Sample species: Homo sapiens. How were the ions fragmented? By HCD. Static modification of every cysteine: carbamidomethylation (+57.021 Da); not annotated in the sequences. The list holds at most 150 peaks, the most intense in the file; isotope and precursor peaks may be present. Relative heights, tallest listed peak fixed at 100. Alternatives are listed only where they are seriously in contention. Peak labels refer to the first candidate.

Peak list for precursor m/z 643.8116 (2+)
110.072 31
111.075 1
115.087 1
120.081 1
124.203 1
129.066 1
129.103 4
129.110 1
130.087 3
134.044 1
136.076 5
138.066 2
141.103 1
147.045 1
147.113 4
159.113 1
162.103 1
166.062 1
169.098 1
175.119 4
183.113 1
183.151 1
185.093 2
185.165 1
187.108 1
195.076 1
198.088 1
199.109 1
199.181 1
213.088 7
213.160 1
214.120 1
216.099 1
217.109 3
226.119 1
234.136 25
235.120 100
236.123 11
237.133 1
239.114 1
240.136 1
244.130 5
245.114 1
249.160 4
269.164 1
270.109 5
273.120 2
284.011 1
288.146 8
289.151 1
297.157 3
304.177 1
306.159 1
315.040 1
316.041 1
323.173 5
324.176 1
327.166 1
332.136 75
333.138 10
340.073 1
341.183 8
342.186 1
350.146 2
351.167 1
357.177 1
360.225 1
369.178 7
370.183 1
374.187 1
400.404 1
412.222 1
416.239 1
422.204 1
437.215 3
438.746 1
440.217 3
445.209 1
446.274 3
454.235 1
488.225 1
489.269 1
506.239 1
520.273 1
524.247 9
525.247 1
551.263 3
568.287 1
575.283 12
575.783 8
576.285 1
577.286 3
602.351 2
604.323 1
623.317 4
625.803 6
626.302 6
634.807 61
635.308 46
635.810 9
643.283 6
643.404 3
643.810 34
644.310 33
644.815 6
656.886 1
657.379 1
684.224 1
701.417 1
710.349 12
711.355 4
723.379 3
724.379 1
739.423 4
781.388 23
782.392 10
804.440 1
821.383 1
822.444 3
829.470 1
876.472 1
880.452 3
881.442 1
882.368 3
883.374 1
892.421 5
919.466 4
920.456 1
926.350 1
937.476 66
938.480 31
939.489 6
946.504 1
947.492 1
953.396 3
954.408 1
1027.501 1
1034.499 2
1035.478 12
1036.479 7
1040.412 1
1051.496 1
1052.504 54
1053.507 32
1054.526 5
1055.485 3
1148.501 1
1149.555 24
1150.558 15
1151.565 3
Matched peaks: y_1 +D at 134.044, y_3 +FR at 437.215, y_4 +S at 524.247, y_5 +V at 623.317, y_6 +S at 710.349, y_7 +A at 781.388, y_8 +V at 880.452, y_9 +G at 937.476, y_10 +D at 1052.504, y_11 +P at 1149.555, y_11 2+ at 575.283, b_2 +HP at 235.120, b_3 +D at 350.146, b_5 +GV at 506.239, b_11 2+ at 577.286, y_2-NH3 at 273.120, y_9-H2O at 919.466, y_9-NH3 at 920.456, y_10-H2O at 1034.499, y_10-NH3 at 1035.478, b_2-H2O at 217.109, b_3-H2O at 332.136, b_5-H2O at 488.225, b_11-H2O 2+ at 568.287, precursor-H2O 2+ at 634.807, precursor 2+ at 643.810, internal SV-CO at 159.113, internal SV-H2O at 169.098, internal PD-CO at 185.093, internal SV at 187.108, internal PD at 213.088, internal PDG at 270.109, internal FR at 304.177, internal PDGV at 369.178, internal PDGVA at 440.217, immonium H at 110.072, immonium F at 120.081, immonium H M+1 at 111.075, b_2 M+1 at 236.123, b_3-H2O M+1 at 333.138, internal PDGV M+1 at 370.183, y_4 M+1 at 525.247, y_11 2+ M+1 at 575.783, y_11 2+ M+2 at 576.285, precursor-H2O 2+ M+1 at 635.308, precursor-H2O 2+ M+2 at 635.810, precursor 2+ M+1 at 644.310, precursor 2+ M+2 at 644.815, y_6 M+1 at 711.355, y_7 M+1 at 782.392, y_9 M+1 at 938.480, y_9 M+2 at 939.489, y_10-NH3 M+1 at 1036.479, y_10 M+1 at 1053.507, y_11 M+1 at 1150.558, y_11 M+2 at 1151.565
Interpretation: HPDGVASVSFRD
P(correct): 99%
Modified residues: none
Molecular formula: C55H83N17O19
Precursor error: +2.7 ppm
Species: Homo sapiens
Observed mass: 1285.609 Da